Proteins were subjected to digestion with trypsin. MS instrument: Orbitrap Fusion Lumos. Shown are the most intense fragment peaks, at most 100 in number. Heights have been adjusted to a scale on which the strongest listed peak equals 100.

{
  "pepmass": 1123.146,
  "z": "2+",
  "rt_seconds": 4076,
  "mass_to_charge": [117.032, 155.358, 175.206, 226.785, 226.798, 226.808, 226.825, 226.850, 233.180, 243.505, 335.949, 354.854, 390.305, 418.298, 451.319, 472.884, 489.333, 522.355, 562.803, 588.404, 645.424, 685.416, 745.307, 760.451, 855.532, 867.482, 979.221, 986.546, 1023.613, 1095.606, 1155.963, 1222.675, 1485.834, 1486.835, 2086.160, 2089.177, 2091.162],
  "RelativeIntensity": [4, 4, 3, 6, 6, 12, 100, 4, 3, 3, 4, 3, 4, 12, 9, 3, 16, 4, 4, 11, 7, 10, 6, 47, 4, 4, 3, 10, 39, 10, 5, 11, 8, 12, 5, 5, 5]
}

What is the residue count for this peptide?
Residues: 16.

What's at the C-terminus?
K = lysine.

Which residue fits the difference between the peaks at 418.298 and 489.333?
The residue mass of alanine (A) is 71.037, which matches the gap of 71.035.

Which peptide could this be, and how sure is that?
#1 (tmtpro)-LAVGDPEHVPAGIYAK(tmtpro): 99%

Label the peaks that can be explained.
451.319 is y1 +K(tmtpro); 522.355 is y2 +A; 685.416 is y3 +Y; 855.532 is y5 +GI; 1023.613 is y7 +PA; 1485.834 is y11; 418.298 is b1 +(tmtpro)-L; 489.333 is b2 +A; 588.404 is b3 +V; 645.424 is b4 +G; 760.451 is b5 +D; 986.546 is b7 +PE; 1222.675 is b9 +HV; 390.305 is a1; 1486.835 is y11 isotope